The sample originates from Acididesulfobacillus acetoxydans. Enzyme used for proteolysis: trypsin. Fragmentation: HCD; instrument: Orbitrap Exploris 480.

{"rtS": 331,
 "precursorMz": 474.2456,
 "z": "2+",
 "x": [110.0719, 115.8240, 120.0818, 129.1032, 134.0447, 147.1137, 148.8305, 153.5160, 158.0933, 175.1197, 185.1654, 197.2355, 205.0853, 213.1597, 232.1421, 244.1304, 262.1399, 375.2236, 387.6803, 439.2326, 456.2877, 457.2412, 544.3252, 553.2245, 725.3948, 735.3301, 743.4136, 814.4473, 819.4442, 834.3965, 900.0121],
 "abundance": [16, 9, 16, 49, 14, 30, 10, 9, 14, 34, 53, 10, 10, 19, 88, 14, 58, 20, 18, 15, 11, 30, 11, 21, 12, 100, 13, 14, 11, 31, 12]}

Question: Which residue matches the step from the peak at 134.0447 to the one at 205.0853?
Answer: Observed difference: 71.0406. Matching residue: alanine (A). Residue mass: 71.0371.

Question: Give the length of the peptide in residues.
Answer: It contains 9 residues.

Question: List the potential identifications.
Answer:
* LVSREGTAD [0.99]

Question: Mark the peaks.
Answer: 134.0447 = y1; 185.1654 = a2; 205.0853 = y2; 213.1597 = b2; 456.2877 = b4; 725.3948 = b7-H2O; 735.3301 = y7; 743.4136 = b7; 814.4473 = b8; 834.3965 = y8

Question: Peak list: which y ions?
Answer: y1, y2, y7 and y8.